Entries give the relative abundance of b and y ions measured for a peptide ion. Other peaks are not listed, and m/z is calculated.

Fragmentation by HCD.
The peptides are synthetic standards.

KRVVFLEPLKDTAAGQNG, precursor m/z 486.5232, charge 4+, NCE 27
- 436.771 (100) (b7++),
- 749.443 (70) (b13++),
- 523.643 (46) (b14+++),
- 499.964 (46) (b13+++),
- 872.535 (36) (b7),
- 542.651 (33) (b15+++),
- 190.082 (33) (y2),
- 784.962 (32) (b14++),
- 813.472 (30) (b15++),
- 485.298 (23) (b8++),
- 372.250 (22) (b6++),
- 585.337 (18) (b16+++),
- 663.401 (14) (b11++),
- 743.493 (13) (b6),
- 541.840 (12) (b9++),
- 476.285 (9) (b12+++),
- 630.409 (6) (b5),
- 442.603 (6) (b11+++),
- 713.924 (6) (b12++),
- 605.887 (5) (b10++),
- 483.340 (5) (b4),
- 1082.672 (4) (b9),
- 315.708 (3) (b5++),
- 192.640 (3) (b3++)

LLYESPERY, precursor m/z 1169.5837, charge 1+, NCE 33
- 651.310 (100) (y5),
- 338.182 (41) (y2),
- 988.510 (26) (b8),
- 564.278 (22) (y4),
- 227.175 (12) (b2),
- 390.239 (6) (b3),
- 780.352 (6) (y6),
- 943.416 (5) (y7),
- 606.313 (5) (b5),
- 519.281 (4) (b4),
- 832.409 (3) (b7),
- 1056.500 (2) (y8)

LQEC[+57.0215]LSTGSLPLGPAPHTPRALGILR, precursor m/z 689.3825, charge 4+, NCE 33
- 833.499 (100) (y16++),
- 728.431 (72) (y14++),
- 699.920 (48) (y13++),
- 556.002 (32) (y16+++),
- 784.973 (26) (y15++),
- 615.875 (15) (y11++),
- 485.956 (12) (y14+++),
- 242.150 (12) (b2),
- 175.119 (9) (y1),
- 371.193 (4) (b3),
- 410.919 (4) (y11+++),
- 962.068 (4) (y19++),
- 644.307 (4) (b5),
- 651.394 (4) (y12++),
- 531.223 (4) (b4),
- 976.440 (3) (b9),
- 1056.108 (3) (y21++),
- 933.557 (2) (y18++),
- 466.949 (2) (y13+++),
- 731.339 (2) (b6),
- 593.697 (2) (y17+++),
- 890.041 (2) (y17++),
- 1012.592 (2) (y20++),
- 1089.525 (1) (b10),
- 523.651 (1) (y15+++),
- 641.714 (1) (y19+++),
- 498.819 (1) (y9++)

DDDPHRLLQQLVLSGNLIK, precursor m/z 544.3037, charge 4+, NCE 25
- 666.339 (100) (b11++),
- 744.461 (78) (y7),
- 544.345 (69) (y5),
- 609.797 (67) (b10++),
- 631.377 (55) (y6),
- 715.873 (33) (b12++),
- 444.562 (13) (b11+++),
- 477.584 (10) (b12+++),
- 843.530 (9) (y8),
- 372.734 (9) (y7++),
- 844.442 (9) (b15++),
- 772.415 (7) (b13++),
- 406.867 (6) (b10+++),
- 316.192 (6) (y6++),
- 545.767 (5) (b9++),
- 147.113 (5) (y1),
- 422.269 (4) (y8++)

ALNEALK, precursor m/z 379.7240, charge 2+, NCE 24
- 574.320 (100) (y5),
- 185.128 (24) (b2),
- 147.113 (21) (y1),
- 687.404 (13) (y6),
- 260.197 (11) (y2),
- 460.277 (9) (y4),
- 331.234 (9) (y3),
- 428.214 (8) (b4),
- 612.335 (3) (b6),
- 299.171 (1) (b3)

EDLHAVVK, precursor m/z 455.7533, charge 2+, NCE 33
- 147.113 (100) (y1),
- 566.257 (35) (b5),
- 416.287 (34) (y4),
- 665.325 (33) (b6),
- 333.719 (30) (y6++),
- 277.176 (27) (y5++),
- 246.181 (26) (y2),
- 553.346 (25) (y5),
- 245.077 (16) (b2),
- 666.430 (15) (y6),
- 495.220 (12) (b4),
- 345.250 (10) (y3)

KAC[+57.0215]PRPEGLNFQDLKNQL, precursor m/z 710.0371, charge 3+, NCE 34
- 757.364 (100) (b13++),
- 562.287 (74) (b10++),
- 710.377 (36) (b6),
- 502.298 (36) (y4),
- 813.906 (34) (b14++),
- 635.822 (34) (b11++),
- 200.139 (26) (b2),
- 360.170 (26) (b3),
- 1123.568 (25) (b10),
- 699.851 (24) (b12++),
- 613.324 (23) (b5),
- 374.203 (22) (y3),
- 132.102 (21) (y1),
- 260.160 (21) (y2),
- 615.382 (19) (y5),
- 505.266 (19) (b9++),
- 1009.525 (18) (b9),
- 730.409 (16) (y6),
- 839.419 (13) (b7),
- 896.441 (12) (b8),
- 877.954 (12) (b15++),
- 934.975 (9) (b16++),
- 448.724 (9) (b8++),
- 420.213 (8) (b7++),
- 645.346 (7) (y11++),
- 1270.636 (7) (b11),
- 884.971 (6) (y15++),
- 1000.505 (6) (y17++),
- 709.867 (6) (y12++),
- 1005.536 (5) (y8),
- 964.986 (4) (y16++),
- 858.468 (4) (y7),
- 229.115 (3) (b4++),
- 1513.722 (3) (b13)

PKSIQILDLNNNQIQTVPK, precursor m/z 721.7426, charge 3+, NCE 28
- 244.166 (100) (y2),
- 685.424 (24) (y6),
- 572.340 (22) (y5),
- 667.414 (20) (b6),
- 895.525 (19) (b8),
- 226.155 (17) (b2),
- 448.266 (16) (b8++),
- 813.483 (13) (y7),
- 554.330 (12) (b5),
- 444.282 (11) (y4),
- 927.526 (11) (y8),
- 739.902 (10) (b13++),
- 343.234 (10) (y3),
- 780.498 (10) (b7),
- 1008.609 (9) (b9),
- 147.113 (8) (y1),
- 675.872 (8) (b12++),
- 1041.569 (7) (y9),
- 1155.612 (6) (y10),
- 1122.652 (5) (b10),
- 796.444 (5) (b14++),
- 618.851 (5) (b11++),
- 561.830 (4) (b10++),
- 960.531 (4) (b17++),
- 426.271 (4) (b4),
- 860.473 (3) (b15++),
- 334.211 (3) (b6++),
- 578.309 (3) (y10++),
- 910.997 (3) (b16++),
- 313.187 (2) (b3),
- 1236.695 (2) (b11),
- 1383.723 (2) (y12),
- 521.288 (2) (y9++),
- 634.852 (2) (y11++),
- 504.808 (2) (b9++),
- 464.267 (2) (y8++),
- 805.449 (2) (y14++),
- 1350.738 (1) (b12),
- 1478.796 (1) (b13),
- 390.753 (1) (b7++),
- 1268.696 (1) (y11),
- 407.245 (1) (y7++),
- 277.668 (1) (b5++)

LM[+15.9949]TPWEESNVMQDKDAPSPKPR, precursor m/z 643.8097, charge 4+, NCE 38
- 681.404 (100) (y6),
- 752.441 (78) (y7),
- 685.348 (73) (y12++),
- 261.127 (66) (b2),
- 175.119 (62) (y1),
- 497.319 (60) (y4),
- 867.468 (58) (y8),
- 272.172 (57) (y2),
- 362.174 (36) (b3),
- 835.420 (34) (y15++),
- 964.463 (33) (y17++),
- 1057.502 (23) (y18++),
- 1110.590 (21) (y10),
- 584.352 (21) (y5),
- 619.828 (20) (y11++),
- 734.882 (19) (y13++),
- 1238.649 (18) (y11),
- 899.941 (18) (y16++),
- 249.163 (16) (y4++),
- 995.563 (16) (y9),
- 341.206 (15) (y6++),
- 376.724 (15) (y7++),
- 555.799 (15) (y10++),
- 1369.689 (14) (y12),
- 528.272 (9) (y14+++),
- 457.235 (9) (y12+++),
- 459.227 (9) (b4),
- 400.267 (8) (y3)

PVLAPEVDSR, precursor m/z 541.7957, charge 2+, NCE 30
- 702.342 (100) (y6),
- 197.128 (84) (b2),
- 886.463 (68) (y8),
- 310.213 (49) (b3),
- 773.379 (40) (y7),
- 381.250 (34) (b4),
- 175.119 (31) (y1),
- 262.151 (25) (y2),
- 351.674 (16) (y6++),
- 985.531 (14) (y9),
- 908.472 (8) (b9)

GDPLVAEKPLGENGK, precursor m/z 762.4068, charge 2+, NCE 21
- 676.383 (100) (y13++),
- 1042.553 (16) (y10),
- 482.261 (14) (b5),
- 714.378 (12) (y7),
- 682.341 (8) (b7),
- 553.298 (7) (b6),
- 383.193 (6) (b4),
- 842.473 (5) (y8),
- 971.516 (5) (y9),
- 1141.621 (4) (y11),
- 571.314 (4) (y11++),
- 318.177 (4) (y3),
- 810.436 (2) (b8),
- 1206.636 (2) (b12),
- 204.134 (1) (y2),
- 270.108 (1) (b3),
- 504.241 (1) (y5),
- 1320.679 (1) (b13),
- 733.896 (1) (y14++)

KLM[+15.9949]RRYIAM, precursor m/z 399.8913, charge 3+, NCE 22
- 524.808 (100) (b8++),
- 535.286 (86) (y8++),
- 150.058 (62) (y1),
- 478.744 (14) (y7++),
- 489.289 (13) (b7++),
- 221.095 (10) (y2)

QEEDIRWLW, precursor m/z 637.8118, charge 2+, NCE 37
- 773.446 (100) (y5),
- 1017.515 (50) (y7),
- 205.097 (44) (y1),
- 660.362 (40) (y4),
- 888.473 (40) (y6),
- 535.767 (15) (b8++),
- 1146.558 (15) (y8),
- 318.181 (11) (y2),
- 771.363 (9) (b6),
- 258.108 (7) (b2),
- 479.225 (5) (b7++),
- 1070.526 (4) (b8),
- 387.151 (3) (b3),
- 957.442 (2) (b7),
- 504.261 (2) (y3),
- 509.261 (1) (y7++)